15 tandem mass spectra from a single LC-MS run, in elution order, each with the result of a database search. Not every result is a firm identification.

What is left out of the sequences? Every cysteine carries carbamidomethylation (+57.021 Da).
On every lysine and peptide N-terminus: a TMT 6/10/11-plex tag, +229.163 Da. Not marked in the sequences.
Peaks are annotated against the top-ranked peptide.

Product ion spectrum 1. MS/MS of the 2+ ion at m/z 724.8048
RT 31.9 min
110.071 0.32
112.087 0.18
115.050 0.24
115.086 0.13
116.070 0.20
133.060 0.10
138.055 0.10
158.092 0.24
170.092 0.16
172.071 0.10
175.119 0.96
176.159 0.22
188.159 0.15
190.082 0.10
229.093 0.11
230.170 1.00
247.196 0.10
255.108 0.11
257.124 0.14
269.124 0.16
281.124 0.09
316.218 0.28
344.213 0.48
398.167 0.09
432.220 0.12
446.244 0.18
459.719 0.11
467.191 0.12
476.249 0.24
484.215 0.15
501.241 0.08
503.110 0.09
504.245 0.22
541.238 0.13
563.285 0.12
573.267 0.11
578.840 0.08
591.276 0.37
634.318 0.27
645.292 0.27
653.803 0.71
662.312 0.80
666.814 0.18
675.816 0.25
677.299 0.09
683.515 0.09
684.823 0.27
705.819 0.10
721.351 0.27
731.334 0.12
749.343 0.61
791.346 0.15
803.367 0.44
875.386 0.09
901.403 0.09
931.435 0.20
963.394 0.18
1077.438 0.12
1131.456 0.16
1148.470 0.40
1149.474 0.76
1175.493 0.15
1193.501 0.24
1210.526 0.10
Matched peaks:
- 175.119: y1 +R
- 432.220: y3 +QE
- 344.213: b1 +N
- 504.245: b2 +C
- 591.276: b3 +S
- 662.312: b4 +A
- 749.343: b5 +S
- 158.092: y1-NH3
- 501.241: y4-H3PO4
- 573.267: b3-H2O
- 645.292: b4-NH3
- 731.334: b5-H2O
- 316.218: a1
- 476.249: a2
- 563.285: a3
- 634.318: a4
- 721.351: a5
- 675.816: prec-H3PO4 2+
- 112.087: imm. R-NH3
- 230.170: intact tag
Leading candidate: NCSASTS(+79.97)QER
P(correct): 80%
Alternatives: something unlisted, probability 20%

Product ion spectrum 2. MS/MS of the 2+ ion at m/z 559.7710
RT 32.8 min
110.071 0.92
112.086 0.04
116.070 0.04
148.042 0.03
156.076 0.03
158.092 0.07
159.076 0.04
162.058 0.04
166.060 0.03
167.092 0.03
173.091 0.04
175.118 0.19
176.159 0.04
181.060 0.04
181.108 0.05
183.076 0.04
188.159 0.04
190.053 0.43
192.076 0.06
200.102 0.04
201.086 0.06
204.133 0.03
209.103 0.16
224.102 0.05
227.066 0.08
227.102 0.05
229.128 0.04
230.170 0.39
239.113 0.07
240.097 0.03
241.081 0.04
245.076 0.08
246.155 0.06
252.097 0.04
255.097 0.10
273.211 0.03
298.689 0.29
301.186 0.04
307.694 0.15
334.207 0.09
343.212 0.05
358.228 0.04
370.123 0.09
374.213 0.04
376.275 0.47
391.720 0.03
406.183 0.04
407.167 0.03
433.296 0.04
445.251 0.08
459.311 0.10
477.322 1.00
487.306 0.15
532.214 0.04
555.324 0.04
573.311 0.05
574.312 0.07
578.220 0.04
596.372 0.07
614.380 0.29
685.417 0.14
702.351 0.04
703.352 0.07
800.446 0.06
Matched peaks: -
Leading candidate: no confident match

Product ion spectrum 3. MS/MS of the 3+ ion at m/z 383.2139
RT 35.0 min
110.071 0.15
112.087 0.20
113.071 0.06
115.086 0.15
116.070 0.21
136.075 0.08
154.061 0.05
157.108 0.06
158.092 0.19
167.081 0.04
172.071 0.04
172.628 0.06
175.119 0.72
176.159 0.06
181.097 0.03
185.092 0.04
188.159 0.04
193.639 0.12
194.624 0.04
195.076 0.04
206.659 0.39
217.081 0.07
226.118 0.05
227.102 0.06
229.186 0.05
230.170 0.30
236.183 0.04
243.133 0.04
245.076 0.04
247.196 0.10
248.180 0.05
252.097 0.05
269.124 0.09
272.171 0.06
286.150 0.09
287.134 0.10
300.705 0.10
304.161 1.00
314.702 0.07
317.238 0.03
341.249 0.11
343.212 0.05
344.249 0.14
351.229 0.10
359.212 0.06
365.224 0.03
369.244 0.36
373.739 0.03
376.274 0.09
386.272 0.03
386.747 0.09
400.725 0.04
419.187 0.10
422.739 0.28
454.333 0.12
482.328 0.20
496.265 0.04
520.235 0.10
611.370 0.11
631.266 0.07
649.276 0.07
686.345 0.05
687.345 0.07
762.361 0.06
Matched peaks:
- 175.119: y1 +R
- 304.161: y2 +E
- 419.187: y3 +D
- 520.235: y4 +T
- 649.276: y5 +E
- 762.361: y6 +I
- 386.272: b1 +R
- 193.639: b1 2+
- 314.702: b3 2+ +IE
- 365.224: b4 2+ +T
- 422.739: b5 2+ +D
- 157.108: y1-H2O
- 158.092: y1-NH3
- 286.150: y2-H2O
- 287.134: y2-NH3
- 631.266: y5-H2O
- 482.328: b2-NH3
- 611.370: b3-NH3
- 217.081: int TD
- 243.133: int IE
- 245.076: int DE
- 112.087: imm. R-NH3
- 230.170: intact tag
Leading candidate: RIETDER
P(correct): 95%
Order not fixed by the main ion series: none

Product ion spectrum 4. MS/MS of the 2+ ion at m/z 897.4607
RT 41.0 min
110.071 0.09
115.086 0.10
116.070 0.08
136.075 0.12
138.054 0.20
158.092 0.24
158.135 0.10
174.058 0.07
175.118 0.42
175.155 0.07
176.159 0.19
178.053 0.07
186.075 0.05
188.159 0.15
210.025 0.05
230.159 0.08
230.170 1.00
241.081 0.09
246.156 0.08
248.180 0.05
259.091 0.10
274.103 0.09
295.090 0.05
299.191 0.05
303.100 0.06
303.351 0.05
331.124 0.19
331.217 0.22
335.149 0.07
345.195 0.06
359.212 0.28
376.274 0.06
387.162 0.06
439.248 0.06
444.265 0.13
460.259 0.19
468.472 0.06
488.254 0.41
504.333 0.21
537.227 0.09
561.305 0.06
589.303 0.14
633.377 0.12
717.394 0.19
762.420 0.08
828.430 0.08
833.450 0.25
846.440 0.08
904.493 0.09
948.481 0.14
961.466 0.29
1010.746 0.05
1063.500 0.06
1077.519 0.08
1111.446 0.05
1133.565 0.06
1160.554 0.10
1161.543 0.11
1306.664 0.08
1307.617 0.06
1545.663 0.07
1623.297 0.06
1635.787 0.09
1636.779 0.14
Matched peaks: -
Leading candidate: none found

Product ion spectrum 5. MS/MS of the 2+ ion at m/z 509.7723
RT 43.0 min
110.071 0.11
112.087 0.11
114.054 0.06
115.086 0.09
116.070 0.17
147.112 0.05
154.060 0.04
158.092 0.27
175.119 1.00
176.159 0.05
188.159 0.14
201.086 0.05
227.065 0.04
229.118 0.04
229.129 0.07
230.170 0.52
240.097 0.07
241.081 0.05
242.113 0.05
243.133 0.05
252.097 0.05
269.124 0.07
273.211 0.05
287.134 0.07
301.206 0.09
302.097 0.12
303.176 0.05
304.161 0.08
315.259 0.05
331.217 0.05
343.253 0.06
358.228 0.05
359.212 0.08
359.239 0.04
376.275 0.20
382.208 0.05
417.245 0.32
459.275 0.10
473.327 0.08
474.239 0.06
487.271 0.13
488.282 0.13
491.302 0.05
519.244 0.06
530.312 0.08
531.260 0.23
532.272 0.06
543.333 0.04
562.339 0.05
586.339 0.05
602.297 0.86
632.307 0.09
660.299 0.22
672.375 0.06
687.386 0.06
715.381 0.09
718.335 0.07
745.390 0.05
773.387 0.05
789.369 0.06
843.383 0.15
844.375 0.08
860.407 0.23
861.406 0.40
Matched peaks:
- 175.119: y1 +R
- 304.161: y2 +E
- 417.245: y3 +L
- 532.272: y4 +D
- 718.335: y6 +GE
- 301.206: b1 +A
- 358.228: b2 +G
- 487.271: b3 +E
- 602.297: b4 +D
- 715.381: b5 +L
- 158.092: y1-NH3
- 287.134: y2-NH3
- 273.211: a1
- 459.275: a3
- 687.386: a5
- 302.097: int GED
- 112.087: imm. R-NH3
- 230.170: intact tag
Leading candidate: AGEDLER
P(correct): 80%
Alternatives: something unlisted, probability 20%

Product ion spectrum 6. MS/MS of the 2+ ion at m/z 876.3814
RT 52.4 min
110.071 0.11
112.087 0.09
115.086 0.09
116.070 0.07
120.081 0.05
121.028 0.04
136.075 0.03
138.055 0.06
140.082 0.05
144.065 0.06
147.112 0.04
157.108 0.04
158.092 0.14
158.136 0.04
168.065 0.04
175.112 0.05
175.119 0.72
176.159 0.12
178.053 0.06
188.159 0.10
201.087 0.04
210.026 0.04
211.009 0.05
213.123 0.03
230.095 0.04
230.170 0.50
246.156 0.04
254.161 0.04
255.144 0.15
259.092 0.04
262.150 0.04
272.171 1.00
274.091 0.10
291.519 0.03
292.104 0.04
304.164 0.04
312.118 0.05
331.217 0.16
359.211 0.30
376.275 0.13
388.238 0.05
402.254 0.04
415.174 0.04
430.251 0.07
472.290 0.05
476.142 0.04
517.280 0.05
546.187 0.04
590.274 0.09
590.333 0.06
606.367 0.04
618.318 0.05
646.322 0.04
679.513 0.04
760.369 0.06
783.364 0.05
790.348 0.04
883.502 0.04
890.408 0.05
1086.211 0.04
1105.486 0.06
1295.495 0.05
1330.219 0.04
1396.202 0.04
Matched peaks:
- 175.119: y1 +R
- 272.171: y2 +P
- 359.211: b1 +E
- 430.251: b2 +A
- 517.280: b3 +S
- 646.322: b4 +E
- 760.369: b5 +N
- 1105.486: b8 +ETD
- 157.108: y1-H2O
- 158.092: y1-NH3
- 254.161: y2-H2O
- 255.144: y2-NH3
- 331.217: a1
- 402.254: a2
- 112.087: imm. R-NH3
- 230.170: intact tag
Leading candidate: EASENETDMEDPR
P(correct): 80%
Alternatives: something unlisted, probability 20%

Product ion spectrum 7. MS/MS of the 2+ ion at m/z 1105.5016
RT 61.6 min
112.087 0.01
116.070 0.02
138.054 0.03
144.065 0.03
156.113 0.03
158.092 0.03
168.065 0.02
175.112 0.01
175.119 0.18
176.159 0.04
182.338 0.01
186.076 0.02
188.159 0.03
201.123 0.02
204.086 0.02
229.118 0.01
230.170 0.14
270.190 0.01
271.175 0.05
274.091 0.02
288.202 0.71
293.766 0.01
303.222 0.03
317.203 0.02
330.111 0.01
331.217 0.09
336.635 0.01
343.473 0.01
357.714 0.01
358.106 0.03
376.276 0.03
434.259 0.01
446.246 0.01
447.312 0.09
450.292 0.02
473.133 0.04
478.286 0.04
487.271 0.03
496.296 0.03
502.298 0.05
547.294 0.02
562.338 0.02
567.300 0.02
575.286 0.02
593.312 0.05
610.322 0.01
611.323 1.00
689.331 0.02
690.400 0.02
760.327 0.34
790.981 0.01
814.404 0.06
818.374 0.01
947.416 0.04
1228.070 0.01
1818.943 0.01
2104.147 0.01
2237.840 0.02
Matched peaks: -
Leading candidate: no reliable match

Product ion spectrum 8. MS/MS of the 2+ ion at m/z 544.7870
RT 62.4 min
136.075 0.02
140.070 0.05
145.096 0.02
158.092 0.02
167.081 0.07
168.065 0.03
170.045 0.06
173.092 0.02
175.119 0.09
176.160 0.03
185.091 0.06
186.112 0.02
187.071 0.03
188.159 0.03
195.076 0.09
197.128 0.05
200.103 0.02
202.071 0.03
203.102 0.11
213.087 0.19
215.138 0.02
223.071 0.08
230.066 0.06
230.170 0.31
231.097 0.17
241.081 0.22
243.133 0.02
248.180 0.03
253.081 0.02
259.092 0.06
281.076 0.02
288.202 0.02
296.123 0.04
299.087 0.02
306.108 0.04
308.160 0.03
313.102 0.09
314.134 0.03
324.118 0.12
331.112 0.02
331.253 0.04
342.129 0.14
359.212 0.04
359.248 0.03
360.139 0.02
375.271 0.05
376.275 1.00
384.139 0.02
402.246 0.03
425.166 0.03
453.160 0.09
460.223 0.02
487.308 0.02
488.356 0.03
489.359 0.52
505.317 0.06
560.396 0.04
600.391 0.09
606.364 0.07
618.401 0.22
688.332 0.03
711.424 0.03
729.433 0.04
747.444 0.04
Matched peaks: -
Leading candidate: unassigned

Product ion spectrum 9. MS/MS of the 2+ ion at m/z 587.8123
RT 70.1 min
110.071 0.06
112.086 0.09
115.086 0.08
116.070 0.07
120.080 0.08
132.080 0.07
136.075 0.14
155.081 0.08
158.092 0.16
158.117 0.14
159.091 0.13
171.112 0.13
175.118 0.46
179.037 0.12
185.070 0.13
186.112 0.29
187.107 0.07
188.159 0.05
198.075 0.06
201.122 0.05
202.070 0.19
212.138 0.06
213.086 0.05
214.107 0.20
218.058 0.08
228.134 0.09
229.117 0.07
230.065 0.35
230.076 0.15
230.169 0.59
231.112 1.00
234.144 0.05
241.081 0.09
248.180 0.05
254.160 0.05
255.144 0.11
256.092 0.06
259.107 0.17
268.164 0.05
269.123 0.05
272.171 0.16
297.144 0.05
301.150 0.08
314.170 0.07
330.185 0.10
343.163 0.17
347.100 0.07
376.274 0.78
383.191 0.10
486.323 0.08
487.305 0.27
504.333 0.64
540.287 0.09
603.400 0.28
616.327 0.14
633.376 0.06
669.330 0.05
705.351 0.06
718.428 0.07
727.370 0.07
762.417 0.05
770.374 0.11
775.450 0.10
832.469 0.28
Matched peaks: -
Leading candidate: unassigned

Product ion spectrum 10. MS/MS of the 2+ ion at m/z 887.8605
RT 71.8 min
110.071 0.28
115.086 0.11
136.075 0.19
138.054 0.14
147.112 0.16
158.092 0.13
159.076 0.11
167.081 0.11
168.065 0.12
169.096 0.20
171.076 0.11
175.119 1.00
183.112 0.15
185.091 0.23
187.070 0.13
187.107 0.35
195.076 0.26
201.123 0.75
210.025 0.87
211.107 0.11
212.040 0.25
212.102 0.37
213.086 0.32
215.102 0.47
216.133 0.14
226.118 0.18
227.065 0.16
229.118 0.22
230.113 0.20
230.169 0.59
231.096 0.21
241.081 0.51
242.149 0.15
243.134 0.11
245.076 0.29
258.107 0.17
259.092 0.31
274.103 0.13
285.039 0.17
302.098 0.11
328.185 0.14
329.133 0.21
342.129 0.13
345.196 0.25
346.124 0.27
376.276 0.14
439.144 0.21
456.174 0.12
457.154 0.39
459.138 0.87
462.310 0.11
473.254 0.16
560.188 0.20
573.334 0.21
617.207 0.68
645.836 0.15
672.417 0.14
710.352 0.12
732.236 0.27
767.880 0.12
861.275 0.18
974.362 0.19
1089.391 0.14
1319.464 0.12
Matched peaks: -
Leading candidate: unidentified

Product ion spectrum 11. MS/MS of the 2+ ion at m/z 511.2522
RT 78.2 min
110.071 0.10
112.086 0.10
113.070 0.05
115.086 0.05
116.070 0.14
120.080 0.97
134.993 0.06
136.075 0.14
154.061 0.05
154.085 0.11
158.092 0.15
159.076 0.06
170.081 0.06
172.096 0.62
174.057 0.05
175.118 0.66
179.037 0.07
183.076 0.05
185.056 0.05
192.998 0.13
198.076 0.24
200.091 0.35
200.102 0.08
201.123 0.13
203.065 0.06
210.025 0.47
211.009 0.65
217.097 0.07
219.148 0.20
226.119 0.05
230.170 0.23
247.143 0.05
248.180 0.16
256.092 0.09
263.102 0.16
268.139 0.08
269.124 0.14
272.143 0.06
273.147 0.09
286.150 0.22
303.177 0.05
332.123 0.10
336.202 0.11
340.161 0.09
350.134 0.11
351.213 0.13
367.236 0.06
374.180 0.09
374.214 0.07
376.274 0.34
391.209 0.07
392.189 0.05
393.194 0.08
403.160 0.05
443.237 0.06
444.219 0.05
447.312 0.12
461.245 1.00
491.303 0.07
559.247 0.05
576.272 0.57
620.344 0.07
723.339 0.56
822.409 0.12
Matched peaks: -
Leading candidate: not identified

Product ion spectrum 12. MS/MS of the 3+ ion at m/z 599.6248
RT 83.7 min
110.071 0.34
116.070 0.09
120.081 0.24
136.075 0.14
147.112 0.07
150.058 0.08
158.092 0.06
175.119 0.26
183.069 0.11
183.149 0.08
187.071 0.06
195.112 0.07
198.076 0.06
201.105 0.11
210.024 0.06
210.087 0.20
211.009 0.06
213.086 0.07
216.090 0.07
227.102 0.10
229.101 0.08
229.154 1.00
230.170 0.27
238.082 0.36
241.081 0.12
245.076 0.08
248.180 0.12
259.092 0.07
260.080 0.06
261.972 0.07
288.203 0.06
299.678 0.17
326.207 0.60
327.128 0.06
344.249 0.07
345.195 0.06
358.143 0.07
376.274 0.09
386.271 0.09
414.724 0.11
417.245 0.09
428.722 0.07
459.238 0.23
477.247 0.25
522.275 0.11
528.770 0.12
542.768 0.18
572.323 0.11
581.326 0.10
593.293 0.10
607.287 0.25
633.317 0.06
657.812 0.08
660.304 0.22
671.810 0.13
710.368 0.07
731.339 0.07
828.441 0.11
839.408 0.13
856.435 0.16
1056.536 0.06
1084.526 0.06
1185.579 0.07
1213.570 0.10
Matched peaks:
- 229.154: y2 +PL
- 326.207: y3 +P
- 386.271: b1 +R
- 299.678: b3 2+ +PD
- 856.435: b5 +EE
- 428.722: b5 2+
- 477.247: b6 2+ +P
- 1084.526: b7 +M
- 542.768: b7 2+
- 1213.570: b8 +E
- 607.287: b8 2+
- 671.810: b9 2+ +E
- 581.326: b3-NH3
- 710.368: b4-NH3
- 839.408: b5-NH3
- 828.441: a5
- 1056.536: a7
- 1185.579: a8
- 358.143: int EPM
- 230.170: intact tag
Leading candidate: RPDEEPMEEEPPL
P(correct): 99%
Order not fixed by the main ion series: P2-D3, P12-L13

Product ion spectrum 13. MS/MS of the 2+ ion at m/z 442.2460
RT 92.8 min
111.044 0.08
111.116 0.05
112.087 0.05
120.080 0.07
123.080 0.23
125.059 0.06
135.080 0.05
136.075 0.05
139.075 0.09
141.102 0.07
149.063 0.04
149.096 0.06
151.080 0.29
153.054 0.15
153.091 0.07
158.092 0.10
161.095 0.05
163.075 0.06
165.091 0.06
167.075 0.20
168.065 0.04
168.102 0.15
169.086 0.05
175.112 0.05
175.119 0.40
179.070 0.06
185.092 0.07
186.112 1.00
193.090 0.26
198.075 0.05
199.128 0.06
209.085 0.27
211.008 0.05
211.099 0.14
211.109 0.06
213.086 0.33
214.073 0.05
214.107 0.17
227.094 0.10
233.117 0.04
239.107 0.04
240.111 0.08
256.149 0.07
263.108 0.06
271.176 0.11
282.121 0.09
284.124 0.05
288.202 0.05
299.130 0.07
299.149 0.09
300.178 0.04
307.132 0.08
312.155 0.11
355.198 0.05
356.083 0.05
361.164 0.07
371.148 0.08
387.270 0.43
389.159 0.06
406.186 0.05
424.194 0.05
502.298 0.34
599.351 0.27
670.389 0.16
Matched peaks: -
Leading candidate: no confident match

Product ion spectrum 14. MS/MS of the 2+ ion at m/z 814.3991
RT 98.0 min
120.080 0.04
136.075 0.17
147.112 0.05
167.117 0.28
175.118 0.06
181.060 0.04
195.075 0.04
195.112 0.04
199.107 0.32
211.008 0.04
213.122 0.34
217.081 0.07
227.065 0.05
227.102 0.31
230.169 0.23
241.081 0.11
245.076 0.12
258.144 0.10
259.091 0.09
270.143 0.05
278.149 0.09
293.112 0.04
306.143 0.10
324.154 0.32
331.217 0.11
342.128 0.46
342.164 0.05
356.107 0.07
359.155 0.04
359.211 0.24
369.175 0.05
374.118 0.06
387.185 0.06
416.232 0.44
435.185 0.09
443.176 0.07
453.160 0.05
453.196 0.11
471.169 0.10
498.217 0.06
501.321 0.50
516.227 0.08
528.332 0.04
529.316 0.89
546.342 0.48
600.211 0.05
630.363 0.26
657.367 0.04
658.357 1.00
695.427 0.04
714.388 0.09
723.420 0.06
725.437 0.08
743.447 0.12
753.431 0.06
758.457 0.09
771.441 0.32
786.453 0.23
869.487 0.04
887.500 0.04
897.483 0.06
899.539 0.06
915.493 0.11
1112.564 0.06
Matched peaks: -
Leading candidate: unknown

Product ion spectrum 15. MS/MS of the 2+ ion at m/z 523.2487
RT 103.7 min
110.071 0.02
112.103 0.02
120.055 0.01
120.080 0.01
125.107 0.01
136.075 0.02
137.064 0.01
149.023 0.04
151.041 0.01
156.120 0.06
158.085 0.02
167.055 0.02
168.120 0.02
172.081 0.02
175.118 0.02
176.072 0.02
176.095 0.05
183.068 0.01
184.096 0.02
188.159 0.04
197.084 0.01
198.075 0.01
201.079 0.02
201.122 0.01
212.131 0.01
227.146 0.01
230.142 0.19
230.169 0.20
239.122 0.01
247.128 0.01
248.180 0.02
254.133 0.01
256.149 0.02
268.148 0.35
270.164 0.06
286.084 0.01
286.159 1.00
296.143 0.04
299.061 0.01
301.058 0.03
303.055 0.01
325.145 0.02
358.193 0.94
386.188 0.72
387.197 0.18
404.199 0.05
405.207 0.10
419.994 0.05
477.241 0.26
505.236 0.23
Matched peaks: -
Leading candidate: not identified

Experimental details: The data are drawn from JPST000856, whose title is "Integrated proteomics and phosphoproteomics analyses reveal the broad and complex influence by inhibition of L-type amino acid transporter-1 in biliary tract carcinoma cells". The sample material stems from Homo sapiens. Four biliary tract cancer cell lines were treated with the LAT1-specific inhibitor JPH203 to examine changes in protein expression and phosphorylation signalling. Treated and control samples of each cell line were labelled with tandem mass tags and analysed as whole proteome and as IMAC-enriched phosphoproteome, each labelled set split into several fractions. The sample: strain: KKU-100; material: biliary tract cancer cells; extract: whole proteome. Proteolysis: trypsin. The mass spectrometer was Q Exactive.